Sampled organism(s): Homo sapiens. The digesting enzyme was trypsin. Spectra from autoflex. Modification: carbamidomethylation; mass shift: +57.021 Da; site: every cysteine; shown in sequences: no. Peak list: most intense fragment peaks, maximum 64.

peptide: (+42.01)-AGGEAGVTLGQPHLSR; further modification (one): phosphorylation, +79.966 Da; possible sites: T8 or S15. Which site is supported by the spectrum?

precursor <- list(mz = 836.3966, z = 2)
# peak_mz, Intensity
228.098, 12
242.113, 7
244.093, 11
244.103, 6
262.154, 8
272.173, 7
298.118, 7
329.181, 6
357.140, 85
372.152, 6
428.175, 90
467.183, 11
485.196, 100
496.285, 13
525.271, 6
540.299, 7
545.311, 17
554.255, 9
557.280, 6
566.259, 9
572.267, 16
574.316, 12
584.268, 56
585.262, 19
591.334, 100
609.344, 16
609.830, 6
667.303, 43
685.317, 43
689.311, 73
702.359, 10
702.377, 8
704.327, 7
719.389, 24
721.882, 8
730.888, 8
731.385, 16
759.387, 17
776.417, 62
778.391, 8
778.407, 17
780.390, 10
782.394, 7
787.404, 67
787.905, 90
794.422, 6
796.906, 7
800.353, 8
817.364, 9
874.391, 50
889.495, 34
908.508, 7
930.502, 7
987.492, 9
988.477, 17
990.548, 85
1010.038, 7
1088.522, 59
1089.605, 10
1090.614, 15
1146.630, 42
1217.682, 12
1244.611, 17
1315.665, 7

Judged by b8 at 685.317, y5 at 689.311 and y7 at 874.391, the fit is to S15 and not to T8. The modification is placed on S15, which gives (+42.01)-AGGEAGVTLGQPHLS(+79.97)R.

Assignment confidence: 99%
Labelled peaks:
228.098,b3
244.093,internal GGE
329.181,internal AGVT
357.140,b4
428.175,b5
467.183,b6-H2O
485.196,b6
545.311,y10-H3PO4^2+
566.259,b7-H2O
584.268,b7
591.334,y5-H3PO4
609.344,y12-H3PO4^2+
667.303,b8-H2O
685.317,b8
689.311,y5
702.377,y14-H3PO4^2+
719.389,y6-H3PO4
730.888,y15-H3PO4^2+
776.417,y7-H3PO4
780.390,b9-H2O
787.404,p-H3PO4^2+
787.905,p-H3PO4^2+ 13C
800.353,y6-NH3
817.364,y6
874.391,y7
889.495,y8-H3PO4
987.492,y8
990.548,y9-H3PO4
1088.522,y9
1089.605,y10-H3PO4
1146.630,y11-H3PO4
1217.682,y12-H3PO4
1244.611,y11
1315.665,y12